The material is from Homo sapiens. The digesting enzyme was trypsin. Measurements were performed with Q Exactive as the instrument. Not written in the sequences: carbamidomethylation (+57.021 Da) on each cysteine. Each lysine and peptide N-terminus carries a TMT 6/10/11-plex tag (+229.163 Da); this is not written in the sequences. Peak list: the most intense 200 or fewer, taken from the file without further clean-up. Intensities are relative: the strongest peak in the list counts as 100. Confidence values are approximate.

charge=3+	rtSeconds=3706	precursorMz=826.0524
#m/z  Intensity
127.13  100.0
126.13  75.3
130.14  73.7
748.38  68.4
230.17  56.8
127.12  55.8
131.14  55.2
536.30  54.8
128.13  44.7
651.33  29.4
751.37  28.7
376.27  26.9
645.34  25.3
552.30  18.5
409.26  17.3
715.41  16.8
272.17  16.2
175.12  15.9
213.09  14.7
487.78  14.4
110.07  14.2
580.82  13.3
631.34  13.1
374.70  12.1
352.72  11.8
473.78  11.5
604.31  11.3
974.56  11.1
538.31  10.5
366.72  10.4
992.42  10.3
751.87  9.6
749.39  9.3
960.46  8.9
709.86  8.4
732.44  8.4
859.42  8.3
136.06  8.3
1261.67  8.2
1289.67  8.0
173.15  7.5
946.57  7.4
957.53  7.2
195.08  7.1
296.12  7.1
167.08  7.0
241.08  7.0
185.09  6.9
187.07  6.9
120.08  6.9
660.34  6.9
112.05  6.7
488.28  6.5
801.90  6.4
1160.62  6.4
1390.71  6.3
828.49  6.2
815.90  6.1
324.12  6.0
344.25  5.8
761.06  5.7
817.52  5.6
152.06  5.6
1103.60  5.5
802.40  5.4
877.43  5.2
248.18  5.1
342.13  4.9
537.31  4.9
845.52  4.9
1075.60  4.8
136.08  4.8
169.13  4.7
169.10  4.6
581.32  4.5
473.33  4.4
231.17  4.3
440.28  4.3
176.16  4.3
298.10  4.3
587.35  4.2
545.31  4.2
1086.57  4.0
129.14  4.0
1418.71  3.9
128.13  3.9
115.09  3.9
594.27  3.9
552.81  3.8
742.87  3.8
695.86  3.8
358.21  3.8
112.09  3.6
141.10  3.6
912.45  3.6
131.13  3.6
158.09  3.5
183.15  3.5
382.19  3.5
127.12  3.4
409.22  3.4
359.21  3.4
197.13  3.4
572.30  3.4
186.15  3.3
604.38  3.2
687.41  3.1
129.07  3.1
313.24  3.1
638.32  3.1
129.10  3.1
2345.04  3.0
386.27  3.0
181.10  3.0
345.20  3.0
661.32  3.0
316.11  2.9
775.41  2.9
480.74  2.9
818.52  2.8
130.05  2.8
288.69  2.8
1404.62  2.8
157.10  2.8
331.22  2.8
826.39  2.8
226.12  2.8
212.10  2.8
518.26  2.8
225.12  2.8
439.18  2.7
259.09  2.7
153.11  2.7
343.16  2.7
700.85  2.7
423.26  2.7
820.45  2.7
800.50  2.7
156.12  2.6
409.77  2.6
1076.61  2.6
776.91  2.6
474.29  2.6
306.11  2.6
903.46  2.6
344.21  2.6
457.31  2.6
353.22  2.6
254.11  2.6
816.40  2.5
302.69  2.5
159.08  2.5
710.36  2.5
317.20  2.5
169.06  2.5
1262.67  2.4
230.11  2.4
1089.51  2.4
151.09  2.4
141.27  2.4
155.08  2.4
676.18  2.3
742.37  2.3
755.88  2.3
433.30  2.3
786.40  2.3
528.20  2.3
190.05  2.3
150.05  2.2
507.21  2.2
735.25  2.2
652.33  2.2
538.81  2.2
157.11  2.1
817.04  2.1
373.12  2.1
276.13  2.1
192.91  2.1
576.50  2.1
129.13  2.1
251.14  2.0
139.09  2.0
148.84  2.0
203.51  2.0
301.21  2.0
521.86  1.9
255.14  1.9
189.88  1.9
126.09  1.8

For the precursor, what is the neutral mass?
The value is 2475.135 Da, the product of (m/z − 1.00728) and 3.

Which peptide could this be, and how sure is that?
RAFQLEEGEET[Phospho]EPDCK (almost certain, 99%)

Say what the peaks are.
{"376.27": "y1", "536.30": "y2", "651.33": "y3", "748.38": "y4", "374.70": "y4 2+", "877.43": "y5", "386.27": "b1", "457.31": "b2", "604.38": "b3", "302.69": "b3 2+", "732.44": "b4", "366.72": "b4 2+", "845.52": "b5", "423.26": "b5 2+", "974.56": "b6", "487.78": "b6 2+", "1103.60": "b7", "552.30": "b7 2+", "1160.62": "b8", "580.82": "b8 2+", "1289.67": "b9", "645.34": "b9 2+", "1418.71": "b10", "709.86": "b10 2+", "859.42": "y5-H2O", "960.46": "y6-H3PO4", "480.74": "y6-H3PO4 2+", "1089.51": "y7-H3PO4", "1404.62": "y10-H3PO4", "440.28": "b2-NH3", "587.35": "b3-NH3", "715.41": "b4-NH3", "358.21": "b4-NH3 2+", "828.49": "b5-NH3", "957.53": "b6-NH3", "1086.57": "b7-NH3", "572.30": "b8-NH3 2+", "700.85": "b10-H2O 2+", "751.37": "b11-H3PO4 2+", "815.90": "b12-H3PO4 2+", "817.52": "a5", "946.57": "a6", "1075.60": "a7", "1261.67": "a9", "1390.71": "a10", "159.08": "internal EG-CO", "169.06": "internal EG-H2O", "185.09": "internal PD-CO", "187.07": "internal EG", "213.09": "internal PD", "241.08": "internal EE-H2O", "259.09": "internal EE", "276.13": "internal FQ", "298.10": "internal EEG-H2O", "316.11": "internal EEG", "324.12": "internal EPD-H2O", "342.13": "internal EPD", "373.12": "internal PDC", "518.26": "internal FQLE", "112.09": "immonium R-NH3", "120.08": "immonium F", "230.17": "tag ion", "126.13": "reporter", "127.12": "reporter", "127.12": "reporter", "127.13": "reporter", "128.13": "reporter", "128.13": "reporter", "129.13": "reporter", "129.14": "reporter", "130.14": "reporter", "131.13": "reporter", "131.14": "reporter", "231.17": "tag ion 13C", "488.28": "b6 2+ 13C", "537.31": "y2 13C", "552.81": "b7 2+ 13C", "581.32": "b8 2+ 13C", "652.33": "y3 13C", "710.36": "b10 2+ 13C", "749.39": "y4 13C", "751.87": "b11-H3PO4 2+ 13C", "816.40": "b12-H3PO4 2+ 13C", "818.52": "a5 13C", "1076.61": "a7 13C", "1262.67": "a9 13C"}

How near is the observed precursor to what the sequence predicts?
Theoretical m/z = 826.0538, thus error = -1.7 ppm.

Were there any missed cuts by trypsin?
1 skipped, after R1.

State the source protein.
Coilin (COIL, P38432), residues 112 to 127.

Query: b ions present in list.
b1, b2, b3, b4, b5, b6, b7, b8, b9 and b10.